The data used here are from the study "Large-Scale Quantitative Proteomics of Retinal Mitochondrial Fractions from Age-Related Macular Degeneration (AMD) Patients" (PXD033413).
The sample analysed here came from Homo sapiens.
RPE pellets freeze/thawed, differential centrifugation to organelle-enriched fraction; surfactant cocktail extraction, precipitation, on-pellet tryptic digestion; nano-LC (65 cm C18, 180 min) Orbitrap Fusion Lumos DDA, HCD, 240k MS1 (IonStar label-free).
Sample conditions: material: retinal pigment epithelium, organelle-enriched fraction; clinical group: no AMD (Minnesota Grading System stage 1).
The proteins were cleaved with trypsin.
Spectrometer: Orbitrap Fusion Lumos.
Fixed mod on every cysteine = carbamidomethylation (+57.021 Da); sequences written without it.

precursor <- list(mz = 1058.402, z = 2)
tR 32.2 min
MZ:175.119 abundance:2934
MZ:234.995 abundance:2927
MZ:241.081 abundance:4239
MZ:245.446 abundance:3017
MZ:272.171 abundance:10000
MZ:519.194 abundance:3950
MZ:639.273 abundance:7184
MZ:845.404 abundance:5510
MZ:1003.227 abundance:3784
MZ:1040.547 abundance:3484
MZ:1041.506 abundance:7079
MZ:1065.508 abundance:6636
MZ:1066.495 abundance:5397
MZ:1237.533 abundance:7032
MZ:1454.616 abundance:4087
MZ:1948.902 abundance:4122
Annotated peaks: y1+ +R (175.119), y2+ +P (272.171), y8+ (845.404), y10+ +GY (1065.508), y12+ +GD (1237.533), b2-H2O+ (241.081)
Hits: {"EEECDSEGDGYGSDSNIPR": "highly likely, 90%"}
Chemical formula: C82H122N24O40S
Calculated monoisotopic mass: 2114.7971 Da
Measured neutral mass: 2114.789 Da